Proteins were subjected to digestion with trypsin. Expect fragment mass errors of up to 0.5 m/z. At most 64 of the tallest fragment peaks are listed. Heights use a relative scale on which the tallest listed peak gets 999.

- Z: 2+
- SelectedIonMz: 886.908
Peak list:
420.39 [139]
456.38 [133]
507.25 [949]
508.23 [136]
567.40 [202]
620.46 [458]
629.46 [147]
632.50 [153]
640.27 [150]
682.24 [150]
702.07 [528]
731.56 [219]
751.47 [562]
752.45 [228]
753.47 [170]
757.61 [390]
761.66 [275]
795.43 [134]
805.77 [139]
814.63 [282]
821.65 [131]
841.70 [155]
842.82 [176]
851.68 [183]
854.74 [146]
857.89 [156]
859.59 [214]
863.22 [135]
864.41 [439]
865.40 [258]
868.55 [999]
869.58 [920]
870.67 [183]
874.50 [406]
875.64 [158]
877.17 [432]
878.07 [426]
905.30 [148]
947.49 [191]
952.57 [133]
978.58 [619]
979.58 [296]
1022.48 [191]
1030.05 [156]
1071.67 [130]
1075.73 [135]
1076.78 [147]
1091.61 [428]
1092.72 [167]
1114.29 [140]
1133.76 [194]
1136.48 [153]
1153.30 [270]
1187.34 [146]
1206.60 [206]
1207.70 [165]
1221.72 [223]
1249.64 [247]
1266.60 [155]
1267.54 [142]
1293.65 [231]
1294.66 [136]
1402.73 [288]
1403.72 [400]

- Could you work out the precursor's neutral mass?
  A neutral mass of 1771.801 Da follows from (m/z − 1.00728) × 2.

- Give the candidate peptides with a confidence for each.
  YSNDSDLNLMISASDK
Confidence: confident, 99%

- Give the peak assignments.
  507.25 -> y5; 978.58 -> y9; 751.47 -> y7; 620.46 -> y6; 864.41 -> y8; 1091.61 -> y10; 979.58 -> y9 isotope; 1153.30 -> b10; 865.40 -> y8 isotope; 1249.64 -> b11-NH3; 1293.65 -> y12; 752.45 -> y7 isotope; 1206.60 -> y11; 567.40 -> b5; 1022.48 -> b9; 1092.72 -> y10 isotope; 1207.70 -> y11 isotope; 1266.60 -> b11; 1136.48 -> b10-NH3; 682.24 -> b6; 1267.54 -> b11 isotope; 420.39 -> y4; 508.23 -> y5 isotope; 1294.66 -> y12 isotope; 795.43 -> b7

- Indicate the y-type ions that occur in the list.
  y4, y5, y6, y7, y8, y9, y10, y11 and y12.

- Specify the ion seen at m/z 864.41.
  The annotation at m/z 864.41 is y8, which stands for the last 8 residues (LMISASDK), charge 1+.

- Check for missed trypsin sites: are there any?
  Count: 0.